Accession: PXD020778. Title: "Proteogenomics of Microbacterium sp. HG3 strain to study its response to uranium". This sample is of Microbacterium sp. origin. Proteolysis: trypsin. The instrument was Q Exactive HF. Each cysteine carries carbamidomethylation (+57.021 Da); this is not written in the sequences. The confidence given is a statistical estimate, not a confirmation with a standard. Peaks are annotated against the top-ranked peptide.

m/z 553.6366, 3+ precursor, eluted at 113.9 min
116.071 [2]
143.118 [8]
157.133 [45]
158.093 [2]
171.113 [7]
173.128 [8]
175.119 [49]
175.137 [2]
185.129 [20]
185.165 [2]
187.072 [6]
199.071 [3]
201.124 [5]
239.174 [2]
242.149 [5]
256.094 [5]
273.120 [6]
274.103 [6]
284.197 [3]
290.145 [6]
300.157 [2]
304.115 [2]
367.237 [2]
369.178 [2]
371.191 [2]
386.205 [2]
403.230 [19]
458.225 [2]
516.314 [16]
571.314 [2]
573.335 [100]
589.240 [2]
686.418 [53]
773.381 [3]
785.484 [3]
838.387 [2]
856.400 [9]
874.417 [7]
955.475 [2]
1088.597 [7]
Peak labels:
y1 175.119
y2 290.145
y3 403.230
y4 516.314
y5 573.335
y6 686.418
y7 785.484
y10 1088.597
b2 185.129
b3 242.149
b4 371.191
b5 458.225
b6 571.314
b9 874.417
y1-NH3 158.093
y2-NH3 273.120
y3-NH3 386.205
b9-H2O 856.400
b10-H2O 955.475
a2 157.133
int(LG-CO) 143.118
int(LG) 171.113
int(SL-CO) 173.128
int(GE) 187.072
int(SL) 201.124
int(GES-H2O) 256.094
int(GES) 274.103
int(LGL) 284.197
int(LGE) 300.157
int(SDT) 304.115
Ranking:
- ALGESLSDTVLGLIDR (confidence 99%)
Molecular formula: C71H123N19O26; Mass error: -0.4 ppm; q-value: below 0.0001; Precursor neutral mass: 1657.888 Da; Order not shown by the fragments: A1-L2, S7-T9